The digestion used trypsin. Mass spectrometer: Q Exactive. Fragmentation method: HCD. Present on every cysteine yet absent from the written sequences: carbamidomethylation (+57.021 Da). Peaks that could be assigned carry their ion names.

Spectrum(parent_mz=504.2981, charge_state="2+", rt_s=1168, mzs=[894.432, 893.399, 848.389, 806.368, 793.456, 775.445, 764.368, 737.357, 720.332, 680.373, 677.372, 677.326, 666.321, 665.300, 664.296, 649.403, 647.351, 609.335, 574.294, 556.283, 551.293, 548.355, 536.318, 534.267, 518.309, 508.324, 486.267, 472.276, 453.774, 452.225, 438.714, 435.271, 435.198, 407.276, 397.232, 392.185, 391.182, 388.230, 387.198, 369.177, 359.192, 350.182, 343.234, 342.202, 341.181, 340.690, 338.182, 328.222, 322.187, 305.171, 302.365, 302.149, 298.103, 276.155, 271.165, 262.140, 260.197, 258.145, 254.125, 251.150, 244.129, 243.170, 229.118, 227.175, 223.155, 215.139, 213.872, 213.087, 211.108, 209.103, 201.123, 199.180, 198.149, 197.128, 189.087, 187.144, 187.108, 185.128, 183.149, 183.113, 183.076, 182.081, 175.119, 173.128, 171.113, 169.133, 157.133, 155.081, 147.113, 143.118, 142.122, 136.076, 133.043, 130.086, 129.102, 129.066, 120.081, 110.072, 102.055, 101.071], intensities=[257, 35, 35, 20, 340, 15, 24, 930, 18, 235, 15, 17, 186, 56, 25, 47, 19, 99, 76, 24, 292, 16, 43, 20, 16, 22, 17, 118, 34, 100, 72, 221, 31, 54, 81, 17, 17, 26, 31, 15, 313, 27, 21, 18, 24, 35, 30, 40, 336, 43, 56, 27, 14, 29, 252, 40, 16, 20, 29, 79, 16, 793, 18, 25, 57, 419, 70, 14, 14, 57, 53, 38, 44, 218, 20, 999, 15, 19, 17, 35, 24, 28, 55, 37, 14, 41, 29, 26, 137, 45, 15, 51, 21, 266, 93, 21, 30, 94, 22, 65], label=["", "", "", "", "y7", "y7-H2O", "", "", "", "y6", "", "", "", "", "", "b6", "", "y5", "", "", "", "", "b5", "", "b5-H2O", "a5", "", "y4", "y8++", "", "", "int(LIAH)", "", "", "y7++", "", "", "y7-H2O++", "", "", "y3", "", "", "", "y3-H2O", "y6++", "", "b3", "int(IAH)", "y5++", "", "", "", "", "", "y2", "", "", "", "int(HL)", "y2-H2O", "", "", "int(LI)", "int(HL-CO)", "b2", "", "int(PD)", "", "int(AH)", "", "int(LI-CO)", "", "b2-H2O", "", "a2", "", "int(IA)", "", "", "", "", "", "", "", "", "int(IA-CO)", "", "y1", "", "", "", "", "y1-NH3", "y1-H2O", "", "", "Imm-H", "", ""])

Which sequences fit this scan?
1. TLIAHLPDK | 0.99

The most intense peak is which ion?
The ion a2 accounts for m/z 187.144: the first 2 residues (TL), charge 1+, minus CO.

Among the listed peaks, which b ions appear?
b2, b3, b5 and b6.

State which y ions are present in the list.
y1, y2, y3, y4, y5, y6, y7 and y8.

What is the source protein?
Type IVB secretion system protein DotA (dotA, A0AAN5SZI3), residues 931 to 939; it is shared, with other genes numbering 1.